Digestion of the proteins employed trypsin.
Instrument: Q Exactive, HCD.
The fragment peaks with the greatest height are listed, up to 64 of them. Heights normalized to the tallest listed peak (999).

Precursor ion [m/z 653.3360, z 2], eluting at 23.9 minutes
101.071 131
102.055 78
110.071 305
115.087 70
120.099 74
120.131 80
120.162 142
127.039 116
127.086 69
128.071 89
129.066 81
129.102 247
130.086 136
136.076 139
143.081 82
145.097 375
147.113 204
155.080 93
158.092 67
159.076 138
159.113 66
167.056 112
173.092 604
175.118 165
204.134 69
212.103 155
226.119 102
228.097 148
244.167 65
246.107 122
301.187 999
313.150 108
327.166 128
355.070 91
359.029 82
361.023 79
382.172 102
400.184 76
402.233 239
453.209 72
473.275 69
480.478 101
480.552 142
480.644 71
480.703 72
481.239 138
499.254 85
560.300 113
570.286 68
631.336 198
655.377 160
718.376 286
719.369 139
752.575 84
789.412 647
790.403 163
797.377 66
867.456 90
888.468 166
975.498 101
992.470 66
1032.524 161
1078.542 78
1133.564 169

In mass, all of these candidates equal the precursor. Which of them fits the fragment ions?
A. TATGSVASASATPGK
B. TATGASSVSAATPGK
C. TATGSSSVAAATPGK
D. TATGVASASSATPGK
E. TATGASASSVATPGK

A, that is, TATGSVASASATPGK.

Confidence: high, 99%
Peak identities:
- 129.102: y1-H2O
- 130.086: y1-NH3
- 145.097: a2
- 147.113: y1
- 155.080: b2-H2O
- 159.076: TG internal
- 173.092: b2
- 204.134: y2
- 228.097: TGS-H2O internal
- 246.107: TGS internal
- 301.187: y3
- 313.150: b4-H2O
- 327.166: ATPG internal
- 400.184: b5-H2O
- 402.233: y4
- 473.275: y5
- 499.254: b6-H2O
- 560.300: y6
- 570.286: b7-H2O
- 631.336: y7
- 718.376: y8
- 789.412: y9
- 888.468: y10
- 975.498: y11
- 1032.524: y12
- 1133.564: y13